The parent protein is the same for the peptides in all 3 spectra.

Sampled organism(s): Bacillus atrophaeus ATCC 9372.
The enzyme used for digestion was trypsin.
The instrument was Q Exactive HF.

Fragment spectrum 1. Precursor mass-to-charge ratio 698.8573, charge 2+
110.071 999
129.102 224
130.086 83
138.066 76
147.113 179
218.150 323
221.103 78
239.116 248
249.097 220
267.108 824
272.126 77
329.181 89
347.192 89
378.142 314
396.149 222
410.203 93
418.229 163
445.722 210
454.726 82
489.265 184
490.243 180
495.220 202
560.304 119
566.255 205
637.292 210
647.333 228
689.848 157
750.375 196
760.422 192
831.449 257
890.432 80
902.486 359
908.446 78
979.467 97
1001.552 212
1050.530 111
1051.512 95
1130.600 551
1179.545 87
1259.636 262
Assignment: HEEVAALSAAAEAK
How sure: 0.99
Peak assignments: imm. H at 110.071, b_2 at 267.108, y_12 at 1130.600, y_10 at 902.486, y_2 at 218.150, b_3-H2O at 378.142, y_13 at 1259.636, y_9 at 831.449, a_2 at 239.116, y_7 at 647.333, y_1-H2O at 129.102, b_3 at 396.149, b_2-H2O at 249.097, y_11 at 1001.552, b_6 at 637.292, b_9-H2O(2+) at 445.722, b_5 at 566.255, b_4 at 495.220, b_7 at 750.375, y_8 at 760.422, y_5 at 489.265, b_10(2+) at 490.243, y_1 at 147.113, y_4 at 418.229, precursor-H2O(2+) at 689.848, y_6 at 560.304, b_11 at 1050.530, b_10 at 979.467, b_8-H2O(2+) at 410.203, y_3-H2O at 329.181, y_3 at 347.192, b_12 at 1179.545, y_1-NH3 at 130.086, b_9(2+) at 454.726, b_9-H2O at 890.432, b_9 at 908.446, internal-AAE at 272.126

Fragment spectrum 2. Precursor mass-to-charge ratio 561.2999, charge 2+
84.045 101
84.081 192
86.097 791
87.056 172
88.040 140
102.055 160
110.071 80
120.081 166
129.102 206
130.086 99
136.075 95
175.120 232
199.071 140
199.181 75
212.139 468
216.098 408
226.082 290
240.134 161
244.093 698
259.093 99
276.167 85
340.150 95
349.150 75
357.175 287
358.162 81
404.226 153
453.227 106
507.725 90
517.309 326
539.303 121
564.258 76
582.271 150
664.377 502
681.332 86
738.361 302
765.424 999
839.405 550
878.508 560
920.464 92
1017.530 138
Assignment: NELTFIQTR
How sure: 0.99
Peak assignments: y_6 at 765.424, imm. L/I at 86.097, b_2 at 244.093, y_7 at 878.508, y_5 at 664.377, a_2 at 216.098, y_4 at 517.309, b_2-H2O at 226.082, b_3 at 357.175, y_1 at 175.120, a_1 at 87.056, imm. F at 120.081, imm. E at 102.055, y_3 at 404.226, imm. E-H2O at 84.045, b_3-NH3 at 340.150, y_2 at 276.167

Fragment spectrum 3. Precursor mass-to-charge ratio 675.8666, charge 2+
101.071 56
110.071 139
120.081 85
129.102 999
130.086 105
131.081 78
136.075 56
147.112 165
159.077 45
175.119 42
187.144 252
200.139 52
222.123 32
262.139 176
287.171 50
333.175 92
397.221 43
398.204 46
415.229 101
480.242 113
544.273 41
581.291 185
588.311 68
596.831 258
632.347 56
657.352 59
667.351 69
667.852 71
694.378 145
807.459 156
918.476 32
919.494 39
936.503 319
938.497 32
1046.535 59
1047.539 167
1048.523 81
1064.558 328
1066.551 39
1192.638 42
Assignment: SAKQELLTFADK
How sure: 0.99
Peak assignments: y_1-H2O at 129.102, y_9 at 1064.558, y_8 at 936.503, y_10(2+) at 596.831, y_5 at 581.291, y_2 at 262.139, y_9-NH3 at 1047.539, y_1 at 147.112, y_7 at 807.459, y_6 at 694.378, y_4 at 480.242, y_1-NH3 at 130.086, b_4 at 415.229, y_3 at 333.175, imm. F at 120.081, a_2 at 131.081, precursor-NH3(2+) 13C at 667.852, precursor-NH3(2+) at 667.351, y_10-NH3(2+) at 588.311, b_6 at 657.352, y_9-H2O at 1046.535, imm. Q at 101.071, y_11(2+) at 632.347, internal-AK at 200.139, b_3 at 287.171, b_4-NH3 at 398.204, b_2 at 159.077, b_4-H2O at 397.221, y_10 at 1192.638, b_5 at 544.273

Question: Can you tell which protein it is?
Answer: Pyruvate oxidase (BATR1942_20900, A0ABN3ZHM6).

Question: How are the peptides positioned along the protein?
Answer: NELTFIQTR (42-50), HEEVAALSAAAEAK (51-64), SAKQELLTFADK (216-227).

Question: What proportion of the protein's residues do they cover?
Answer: Of the 573 residues in the protein, the peptides cover 35, or 6%.